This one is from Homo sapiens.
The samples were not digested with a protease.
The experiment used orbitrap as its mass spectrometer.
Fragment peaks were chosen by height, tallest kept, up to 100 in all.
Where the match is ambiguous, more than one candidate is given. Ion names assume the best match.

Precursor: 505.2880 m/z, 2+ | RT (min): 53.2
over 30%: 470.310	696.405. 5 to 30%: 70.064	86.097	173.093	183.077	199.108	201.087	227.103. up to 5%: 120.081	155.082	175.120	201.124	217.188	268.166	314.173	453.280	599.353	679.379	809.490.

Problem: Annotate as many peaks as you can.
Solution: 175.120 -> y1 +R, 470.310 -> y4 +PVV, 599.353 -> y5 +E, 696.405 -> y6 +P, 809.490 -> y7 +I, 201.087 -> b2 +EA, 314.173 -> b3 +I, 453.280 -> y4-NH3, 679.379 -> y6-NH3, 183.077 -> b2-H2O, 173.093 -> a2, 199.108 -> int PE-CO, 227.103 -> int PE, 70.064 -> immonium P, 86.097 -> immonium L/I

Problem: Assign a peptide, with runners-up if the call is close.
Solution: EAIPEPVVR
P(correct): 0.99